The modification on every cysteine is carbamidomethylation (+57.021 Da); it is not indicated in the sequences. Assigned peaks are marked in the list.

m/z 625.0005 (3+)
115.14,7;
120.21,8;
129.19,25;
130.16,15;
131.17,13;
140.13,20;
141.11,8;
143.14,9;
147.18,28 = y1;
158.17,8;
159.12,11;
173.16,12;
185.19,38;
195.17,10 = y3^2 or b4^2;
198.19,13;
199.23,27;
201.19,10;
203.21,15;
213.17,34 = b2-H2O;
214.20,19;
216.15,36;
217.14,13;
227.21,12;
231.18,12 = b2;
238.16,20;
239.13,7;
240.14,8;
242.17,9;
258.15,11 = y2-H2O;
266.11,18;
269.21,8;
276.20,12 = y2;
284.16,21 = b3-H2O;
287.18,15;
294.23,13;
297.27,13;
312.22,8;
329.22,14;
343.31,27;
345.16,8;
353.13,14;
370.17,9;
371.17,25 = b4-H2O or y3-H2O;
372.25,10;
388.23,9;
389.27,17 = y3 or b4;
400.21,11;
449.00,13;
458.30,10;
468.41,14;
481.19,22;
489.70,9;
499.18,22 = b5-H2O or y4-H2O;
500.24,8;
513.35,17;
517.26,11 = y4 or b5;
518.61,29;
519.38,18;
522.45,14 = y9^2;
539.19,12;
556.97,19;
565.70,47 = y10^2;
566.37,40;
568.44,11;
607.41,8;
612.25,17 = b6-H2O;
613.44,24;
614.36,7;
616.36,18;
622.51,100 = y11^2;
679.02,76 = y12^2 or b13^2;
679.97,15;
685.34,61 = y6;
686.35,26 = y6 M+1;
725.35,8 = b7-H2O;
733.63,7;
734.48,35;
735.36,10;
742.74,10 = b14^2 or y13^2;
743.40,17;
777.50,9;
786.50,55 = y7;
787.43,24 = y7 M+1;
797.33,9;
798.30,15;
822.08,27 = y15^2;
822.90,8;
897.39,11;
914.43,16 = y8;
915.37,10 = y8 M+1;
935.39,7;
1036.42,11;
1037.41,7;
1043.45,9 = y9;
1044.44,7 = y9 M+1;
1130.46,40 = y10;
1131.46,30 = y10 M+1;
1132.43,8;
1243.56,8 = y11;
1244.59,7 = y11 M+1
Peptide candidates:
#1 ETASQIISEQTPAKLEK | secure
PTMs: none; Formula: C80H137N21O30; Error: -2.3 ppm; Matched intensity: 45%; Bond coverage: 9 of 16; From protein: Replication factor C subunit 3 (RfC38, Q7KLW6); Order taken from the database: E1-T2, A3-I6, P12-L15

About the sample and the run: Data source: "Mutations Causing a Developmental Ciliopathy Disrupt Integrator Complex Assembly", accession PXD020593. Species listed for the study: Drosophila melanogaster and Homo sapiens. Proteins were digested with trypsin. The instrument in this experiment was Orbitrap Fusion. MS2 resolution: low (0.5 m/z tolerance).